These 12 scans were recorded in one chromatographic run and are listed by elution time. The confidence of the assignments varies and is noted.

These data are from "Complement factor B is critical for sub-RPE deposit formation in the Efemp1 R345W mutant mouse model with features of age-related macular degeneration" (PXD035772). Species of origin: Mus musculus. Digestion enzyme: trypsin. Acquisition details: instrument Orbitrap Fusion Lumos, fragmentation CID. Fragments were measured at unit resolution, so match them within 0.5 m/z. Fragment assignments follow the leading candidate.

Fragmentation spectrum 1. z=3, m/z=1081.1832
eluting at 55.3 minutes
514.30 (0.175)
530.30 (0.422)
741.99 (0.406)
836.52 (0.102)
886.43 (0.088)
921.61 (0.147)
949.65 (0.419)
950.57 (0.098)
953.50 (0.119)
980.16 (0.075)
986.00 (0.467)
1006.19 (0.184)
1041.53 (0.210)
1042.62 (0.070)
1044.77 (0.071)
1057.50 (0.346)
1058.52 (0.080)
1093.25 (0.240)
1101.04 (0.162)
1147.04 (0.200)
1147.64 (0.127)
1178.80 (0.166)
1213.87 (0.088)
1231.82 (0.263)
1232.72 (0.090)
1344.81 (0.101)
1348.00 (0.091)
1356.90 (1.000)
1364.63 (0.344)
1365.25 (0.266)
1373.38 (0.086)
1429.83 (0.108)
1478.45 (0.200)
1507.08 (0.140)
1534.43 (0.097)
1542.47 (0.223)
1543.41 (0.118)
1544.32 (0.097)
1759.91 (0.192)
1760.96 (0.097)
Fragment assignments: y5 514.30, y9 886.43, y11 1057.50, y15^2+ 741.99, y21^2+ 1006.19, y24^2+ 1147.04, y29^2+ 1373.38, y30^2+ 1429.83, y30^3+ 953.50, y31^2+ 1478.45, y31^3+ 986.00, b7 836.52, b17 1759.91, b21^2+ 1093.25, b23^2+ 1178.80, b27^2+ 1364.63, b31^2+ 1534.43, y20^2+ or b8 949.65, b11 or y26^2+ 1231.82, y28^2+ or b12 1344.81, y11 13C 1058.52, b17 13C 1760.96
Assignment: [+229.1629]-GPP[+15.9949]GPQGLPGQP[+15.9949]GTAGEPGRDGNP[+15.9949]GSDGQPGR, probability 0.20; [+229.1629]-GPP[+15.9949]GPQGLPGQP[+15.9949]GTAGEPGRDGNPGSDGQP[+15.9949]GR, probability 0.10

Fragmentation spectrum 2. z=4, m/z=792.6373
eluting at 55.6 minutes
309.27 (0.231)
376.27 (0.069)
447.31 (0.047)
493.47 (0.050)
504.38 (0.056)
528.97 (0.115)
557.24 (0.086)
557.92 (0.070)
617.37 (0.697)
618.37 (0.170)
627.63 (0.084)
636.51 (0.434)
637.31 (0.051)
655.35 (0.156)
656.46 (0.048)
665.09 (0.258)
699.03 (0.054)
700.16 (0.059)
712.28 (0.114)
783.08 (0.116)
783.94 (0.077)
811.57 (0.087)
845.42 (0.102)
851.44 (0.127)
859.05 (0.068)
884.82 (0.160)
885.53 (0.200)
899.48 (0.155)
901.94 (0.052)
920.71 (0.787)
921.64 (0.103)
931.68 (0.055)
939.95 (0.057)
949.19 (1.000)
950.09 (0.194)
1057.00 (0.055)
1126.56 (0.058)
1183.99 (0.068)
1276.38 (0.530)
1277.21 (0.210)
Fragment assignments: y1 376.27, y2 447.31, y3 504.38, y4 617.37, y4^2+ 309.27, y11^2+ 636.51, y12^2+ 665.09, y21^2+ 1057.00, b8^2+ 493.47, b9^2+ 528.97, b10^2+ 557.24, b13^2+ 699.03, b15^2+ 783.08, b16^2+ 811.57, b17^2+ 884.82, b18^2+ 920.71, b19^2+ 949.19, b24^2+ 1183.99, b26^2+ 1276.38, y7-H2O 899.48, b19-H2O^2+ 939.95, y4 13C 618.37
Assignment: [+229.1629]-GAP[+15.9949]GDRGEAGP[+15.9949]P[+15.9949]GPAGFAGP[+15.9949]P[+15.9949]GADGQP[+15.9949]GAK[+229.1629], probability 0.50; [+229.1629]-GAP[+15.9949]GDRGEAGPP[+15.9949]GP[+15.9949]AGFAGP[+15.9949]P[+15.9949]GADGQP[+15.9949]GAK[+229.1629], probability 0.15

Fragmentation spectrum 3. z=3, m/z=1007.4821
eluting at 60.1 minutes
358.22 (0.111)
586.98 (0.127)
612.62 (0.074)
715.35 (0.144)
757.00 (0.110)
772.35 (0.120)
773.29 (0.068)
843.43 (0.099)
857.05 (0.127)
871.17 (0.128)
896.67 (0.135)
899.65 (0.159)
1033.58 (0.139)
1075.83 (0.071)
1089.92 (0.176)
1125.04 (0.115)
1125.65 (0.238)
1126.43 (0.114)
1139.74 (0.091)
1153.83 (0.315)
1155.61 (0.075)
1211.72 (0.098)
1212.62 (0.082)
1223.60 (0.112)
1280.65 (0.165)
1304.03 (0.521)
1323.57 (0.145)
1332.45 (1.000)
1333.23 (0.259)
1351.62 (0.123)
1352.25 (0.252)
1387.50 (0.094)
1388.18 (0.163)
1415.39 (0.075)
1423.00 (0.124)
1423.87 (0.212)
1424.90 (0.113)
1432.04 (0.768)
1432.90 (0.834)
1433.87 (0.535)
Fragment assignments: y7 715.35, y8 772.35, y9 843.43, y13 1223.60, y13^2+ 612.62, y14 1280.65, y19^2+ 896.67, y24^2+ 1139.74, y26^2+ 1211.72, y28^2+ 1304.03, y29^2+ 1332.45, b1 358.22, b10^2+ 586.98, b14^2+ 757.00, b16^2+ 871.17, b17^2+ 899.65, b21^2+ 1089.92, b22^2+ 1125.04, b23^2+ 1153.83, b27^2+ 1351.62, b29^2+ 1423.87, b10-NH3 1155.61, y8 13C 773.29
Assignment: [+229.1629]-QGPSGSSGERGP[+15.9949]P[+15.9949]GPMGPP[+15.9949]GLAGPP[+15.9949]GESGR, probability 0.35; [+229.1629]-QGPSGSSGERGPP[+15.9949]GPM[+15.9949]GPP[+15.9949]GLAGPP[+15.9949]GESGR, probability 0.15; [+229.1629]-QGPSGSSGERGPP[+15.9949]GP[+15.9949]MGPP[+15.9949]GLAGPP[+15.9949]GESGR, probability 0.10

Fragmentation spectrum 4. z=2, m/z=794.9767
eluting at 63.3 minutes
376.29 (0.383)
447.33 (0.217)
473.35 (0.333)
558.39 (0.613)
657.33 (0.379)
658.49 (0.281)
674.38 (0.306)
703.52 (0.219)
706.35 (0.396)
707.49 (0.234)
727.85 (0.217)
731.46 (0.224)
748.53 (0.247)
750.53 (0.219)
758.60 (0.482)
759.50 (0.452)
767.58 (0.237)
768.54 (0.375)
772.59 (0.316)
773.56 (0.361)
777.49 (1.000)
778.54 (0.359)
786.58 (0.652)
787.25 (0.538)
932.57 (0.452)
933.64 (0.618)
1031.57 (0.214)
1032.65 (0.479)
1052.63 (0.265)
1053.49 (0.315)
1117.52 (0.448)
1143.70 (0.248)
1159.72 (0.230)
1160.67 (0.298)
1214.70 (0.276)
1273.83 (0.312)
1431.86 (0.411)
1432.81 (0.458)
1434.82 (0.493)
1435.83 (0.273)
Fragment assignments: y1 376.29, y2 447.33, y4 703.52, y6 932.57, y7 1031.57, y8 1159.72, b3 558.39, b4 657.33, b5 758.60
Assignment: [+229.1629]-SLQVTQQQAK[+229.1629], probability 0.99
Molecular formula: C63[13C]8H123N17[15N]2O21
Theoretical neutral mass: 1587.9350 Da
Mass error: +2.4 ppm
Protein: Rootletin (Crocc, Q8CJ40)
Location: 612-621
Order taken from the database: S1-L2

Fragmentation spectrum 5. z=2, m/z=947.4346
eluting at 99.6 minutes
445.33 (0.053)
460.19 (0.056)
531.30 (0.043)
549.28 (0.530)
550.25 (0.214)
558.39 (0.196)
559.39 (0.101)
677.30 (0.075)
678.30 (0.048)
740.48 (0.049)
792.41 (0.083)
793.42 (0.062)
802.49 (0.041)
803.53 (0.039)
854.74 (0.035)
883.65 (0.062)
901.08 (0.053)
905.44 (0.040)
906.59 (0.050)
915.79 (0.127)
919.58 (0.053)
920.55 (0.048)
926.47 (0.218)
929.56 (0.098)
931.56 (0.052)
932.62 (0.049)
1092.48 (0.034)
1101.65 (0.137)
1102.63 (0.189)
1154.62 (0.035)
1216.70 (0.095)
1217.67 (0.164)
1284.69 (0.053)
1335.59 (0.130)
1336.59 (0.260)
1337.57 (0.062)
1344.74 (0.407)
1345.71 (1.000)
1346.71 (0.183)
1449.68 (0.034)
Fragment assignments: y5 549.28, y6 677.30, y7 792.41, y8 905.44, y12 1335.59, b2 445.33, b3 558.39, b5 802.49, b6 931.56, b8 1101.65, b9 1216.70, b10 1344.74, y5-H2O 531.30, y5 13C 550.25
Assignment: [+229.1629]-SQLPM[+15.9949]EGLDQPSC[+57.0215]DA as its M+1 isotope, probability 0.65; [+229.1629]-SQLP[+15.9949]MEGLDQPSC[+57.0215]DA as its M+1 isotope, probability 0.35
Protein: Serine/threonine-protein kinase MRCK beta (Cdc42bpb, Q7TT50)
Location: 1699-1713

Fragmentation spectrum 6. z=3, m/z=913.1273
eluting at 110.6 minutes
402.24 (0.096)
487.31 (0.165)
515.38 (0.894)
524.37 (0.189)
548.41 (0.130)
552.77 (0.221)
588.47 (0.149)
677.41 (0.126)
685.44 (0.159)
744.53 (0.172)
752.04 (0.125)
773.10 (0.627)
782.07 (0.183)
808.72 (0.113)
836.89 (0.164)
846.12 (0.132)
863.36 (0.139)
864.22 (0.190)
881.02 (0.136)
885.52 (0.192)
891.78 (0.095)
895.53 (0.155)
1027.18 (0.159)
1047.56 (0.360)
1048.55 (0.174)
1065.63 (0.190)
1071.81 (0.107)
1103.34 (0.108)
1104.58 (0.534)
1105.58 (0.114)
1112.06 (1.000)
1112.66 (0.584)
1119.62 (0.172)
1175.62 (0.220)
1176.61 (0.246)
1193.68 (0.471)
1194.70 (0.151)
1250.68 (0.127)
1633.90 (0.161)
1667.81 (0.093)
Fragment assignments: y3 548.41, y4 677.41, y6 863.36, y8 1047.56, y8^2+ 524.37, y9 1104.58, y9^2+ 552.77, y10 1175.62, y10^2+ 588.47, y14^2+ 744.53, y15^2+ 773.10, y20^2+ 1027.18, y22^2+ 1112.06, b2 402.24, b3 515.38, b5 685.44, b7 895.53, b9 1065.63, b10 1193.68, b11 1250.68, b15^2+ 782.07, b16 1633.90, b17^2+ 846.12, b10-NH3 1176.61, b16-H2O^2+ 808.72, a3 487.31, y16^2+ or b17-H2O^2+ 836.89, y8 13C 1048.55, y9 13C 1105.58, b10 13C 1194.70
Assignment: [+229.1629]-DGIP[+15.9949]GPP[+15.9949]GLQGPSGAAGPSGEEGDK[+229.1629], probability 0.60; [+229.1629]-DGIP[+15.9949]GP[+15.9949]PGLQGPSGAAGPSGEEGDK[+229.1629], probability 0.10

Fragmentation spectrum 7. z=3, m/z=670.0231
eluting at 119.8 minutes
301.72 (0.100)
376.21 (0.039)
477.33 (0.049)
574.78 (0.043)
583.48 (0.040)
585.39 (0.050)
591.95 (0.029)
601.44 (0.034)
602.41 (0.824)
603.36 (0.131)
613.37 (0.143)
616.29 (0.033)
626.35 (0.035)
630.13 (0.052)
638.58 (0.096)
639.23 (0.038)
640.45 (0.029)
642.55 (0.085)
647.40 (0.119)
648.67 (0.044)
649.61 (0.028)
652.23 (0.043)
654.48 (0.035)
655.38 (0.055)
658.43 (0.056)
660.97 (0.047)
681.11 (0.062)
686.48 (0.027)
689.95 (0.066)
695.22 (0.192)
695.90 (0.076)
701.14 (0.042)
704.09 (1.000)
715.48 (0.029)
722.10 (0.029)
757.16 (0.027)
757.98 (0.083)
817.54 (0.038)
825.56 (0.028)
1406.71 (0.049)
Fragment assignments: y1 376.21, y3 602.41, y3^2+ 301.72, y4 715.48, b7^2+ 583.48, b8^2+ 647.40, b9 1406.71, b9^2+ 704.09, y3-NH3 585.39, b8-H2O^2+ 638.58, y3 13C 603.36
Assignment: [+229.1629]-EQW[+3.9949]LNNM[+15.9949]QIPEK[+229.1629], probability 0.35

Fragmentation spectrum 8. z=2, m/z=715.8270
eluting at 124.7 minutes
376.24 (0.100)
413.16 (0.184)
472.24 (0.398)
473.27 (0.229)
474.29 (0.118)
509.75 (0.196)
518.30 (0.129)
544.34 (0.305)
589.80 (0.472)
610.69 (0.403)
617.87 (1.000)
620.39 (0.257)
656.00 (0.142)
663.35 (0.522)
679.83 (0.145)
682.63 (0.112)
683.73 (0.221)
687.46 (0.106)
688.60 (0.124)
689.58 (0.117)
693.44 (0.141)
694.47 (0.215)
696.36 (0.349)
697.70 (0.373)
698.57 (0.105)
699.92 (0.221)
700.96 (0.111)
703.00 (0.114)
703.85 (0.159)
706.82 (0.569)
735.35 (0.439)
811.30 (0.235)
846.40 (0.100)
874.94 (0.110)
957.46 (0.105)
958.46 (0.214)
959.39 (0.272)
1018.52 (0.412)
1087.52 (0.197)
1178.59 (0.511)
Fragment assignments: y3 413.16, y6 696.36, y7 811.30, b3 620.39, b4 735.35, b7 1018.52, b8 1178.59, prec-H2O^2+ 706.82
Assignment: [+229.1629]-YQVDPDAC[+57.0215]FS, probability 0.80

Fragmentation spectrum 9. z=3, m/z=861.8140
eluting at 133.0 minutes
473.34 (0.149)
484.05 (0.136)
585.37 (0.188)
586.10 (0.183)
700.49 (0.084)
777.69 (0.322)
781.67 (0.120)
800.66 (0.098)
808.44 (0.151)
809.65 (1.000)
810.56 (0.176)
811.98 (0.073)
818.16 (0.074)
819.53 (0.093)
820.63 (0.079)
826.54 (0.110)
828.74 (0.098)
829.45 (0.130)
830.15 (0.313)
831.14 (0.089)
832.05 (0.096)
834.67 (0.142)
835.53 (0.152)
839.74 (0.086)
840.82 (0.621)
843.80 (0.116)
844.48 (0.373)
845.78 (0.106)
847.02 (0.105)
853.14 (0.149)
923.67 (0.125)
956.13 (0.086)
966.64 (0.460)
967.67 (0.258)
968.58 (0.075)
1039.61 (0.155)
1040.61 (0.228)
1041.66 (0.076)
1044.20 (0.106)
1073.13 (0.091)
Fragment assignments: y2 473.34, y7 966.64, y7^2+ 484.05, y13^2+ 830.15, b2 700.49, b6^2+ 585.37, b10^2+ 809.65, b13^2+ 956.13, b10-H2O^2+ 800.66, y7 13C 967.67
Assignment: [+229.1629]-LK[+229.1629]PQEN[+0.9840]GM[+15.9949]EDPPVSLPK[+229.1629], probability 0.55; [+229.1629]-LK[+229.1629]PQ[+0.9840]ENGM[+15.9949]EDPPVSLPK[+229.1629], probability 0.05

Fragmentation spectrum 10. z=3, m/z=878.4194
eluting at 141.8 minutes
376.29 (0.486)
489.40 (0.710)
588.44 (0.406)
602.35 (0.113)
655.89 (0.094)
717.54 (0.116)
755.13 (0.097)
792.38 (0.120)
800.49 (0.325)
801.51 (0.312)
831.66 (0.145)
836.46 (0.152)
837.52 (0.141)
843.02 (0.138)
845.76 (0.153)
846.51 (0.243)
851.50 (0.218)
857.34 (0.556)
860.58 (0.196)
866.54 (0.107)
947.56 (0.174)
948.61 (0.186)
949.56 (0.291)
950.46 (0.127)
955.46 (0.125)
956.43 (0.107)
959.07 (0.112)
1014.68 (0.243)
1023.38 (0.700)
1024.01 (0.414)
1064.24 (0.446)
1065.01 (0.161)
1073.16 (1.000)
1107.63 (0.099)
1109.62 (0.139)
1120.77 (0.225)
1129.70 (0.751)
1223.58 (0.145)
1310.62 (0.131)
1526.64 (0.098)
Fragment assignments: y1 376.29, y2 489.40, y3 588.44, y4 717.54, y5 831.66, y7 1107.63, y12^2+ 843.02, b5 836.46, b6 949.56, b7 1109.62, b8 1223.58, b9 1310.62, b9^2+ 655.89, b11 1526.64, b14^2+ 959.07, b15^2+ 1023.38, b16^2+ 1073.16, b17^2+ 1129.70, b11-H2O^2+ 755.13, b15-H2O^2+ 1014.68, b16-H2O^2+ 1064.24, b17-H2O^2+ 1120.77, b6 13C 950.46
Assignment: [+229.1629]-GTW[+3.9949]EELC[+57.0215]NSSEM[+15.9949]ENEVLK[+229.1629], probability 0.85
Molecular formula: C104[13C]8H179N25[15N]2O41S2
Theoretical neutral mass: 2632.2402 Da
Mass error: -1.5 ppm
Protein: Fatty acid CoA ligase Acsl3 (Acsl3, Q9CZW4)
Location: 643-660
Order taken from the database: G1-E5, S10-E11, M12-E13

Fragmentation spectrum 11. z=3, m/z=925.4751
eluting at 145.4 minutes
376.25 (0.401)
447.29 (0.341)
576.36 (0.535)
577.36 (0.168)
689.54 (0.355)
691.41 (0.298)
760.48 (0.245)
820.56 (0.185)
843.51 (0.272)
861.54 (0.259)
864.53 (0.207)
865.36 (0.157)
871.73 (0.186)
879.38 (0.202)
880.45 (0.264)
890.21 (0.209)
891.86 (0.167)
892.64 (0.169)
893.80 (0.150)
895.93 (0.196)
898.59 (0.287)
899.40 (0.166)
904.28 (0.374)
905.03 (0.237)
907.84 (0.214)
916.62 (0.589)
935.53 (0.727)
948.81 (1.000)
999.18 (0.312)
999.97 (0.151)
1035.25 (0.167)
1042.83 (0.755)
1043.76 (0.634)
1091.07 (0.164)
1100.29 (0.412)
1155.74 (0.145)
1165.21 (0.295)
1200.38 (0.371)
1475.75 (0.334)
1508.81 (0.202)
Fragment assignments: y1 376.25, y2 447.29, y3 576.36, y4 689.54, y5 760.48, y14^2+ 864.53, y16^2+ 948.81, y17^2+ 999.18, y18^2+ 1042.83, b7 691.41, b9 879.38, b22^2+ 1100.29, b24^2+ 1200.38, b22-H2O^2+ 1091.07, b23-H2O^2+ 1155.74, y3 13C 577.36
Assignment: SSTSQTVSTPAPEPVIDSTEAIEAK[+229.1629], probability 0.90
Molecular formula: C115[13C]4H197N28[15N]O46
Theoretical neutral mass: 2773.4072 Da
Mass error: -1.3 ppm
Protein: Nucleoprotein TPR (Tpr, F6ZDS4)
Location: 719-743
Order taken from the database: S1-V7, P10-A11, P12-E20

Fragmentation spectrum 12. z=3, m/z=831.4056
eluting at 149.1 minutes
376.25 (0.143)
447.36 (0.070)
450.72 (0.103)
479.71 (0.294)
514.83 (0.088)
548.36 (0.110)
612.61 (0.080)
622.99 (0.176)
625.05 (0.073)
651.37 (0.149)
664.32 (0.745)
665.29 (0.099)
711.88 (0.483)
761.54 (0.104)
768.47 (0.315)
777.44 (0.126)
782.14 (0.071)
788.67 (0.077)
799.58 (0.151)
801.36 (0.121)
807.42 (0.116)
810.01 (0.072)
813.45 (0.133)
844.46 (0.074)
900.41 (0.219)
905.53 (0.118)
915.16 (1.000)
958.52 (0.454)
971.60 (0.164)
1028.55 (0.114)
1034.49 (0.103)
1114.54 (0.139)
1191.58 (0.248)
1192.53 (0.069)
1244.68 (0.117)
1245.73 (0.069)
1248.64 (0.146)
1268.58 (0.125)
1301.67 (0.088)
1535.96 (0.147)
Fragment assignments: y5 664.32, y6 777.44, y7 905.53, y8 1034.49, y10 1244.68, y10^2+ 622.99, y11 1301.67, y11^2+ 651.37, y13^2+ 761.54, b5 801.36, b6 900.41, b7 971.60, b8 1028.55, b8^2+ 514.83, b9 1191.58, b10 1248.64, b10^2+ 625.05, b15^2+ 915.16, y14-NH3^2+ 788.67, y5 13C 665.29, b9 13C 1192.53, y10 13C 1245.73
Assignment: [+229.1629]-DQC[+57.0215]PAVAGYGPIEQLPDYNR, probability 0.99
Molecular formula: C106[13C]4H167N28[15N]O35S
Theoretical neutral mass: 2491.2005 Da
Mass error: -2.2 ppm
Protein: Cytochrome b-c1 complex subunit 1, mitochondrial (Uqcrc1, Q9CZ13)
Location: 451-470
Order taken from the database: D1-A5, P11-I12, P16-R20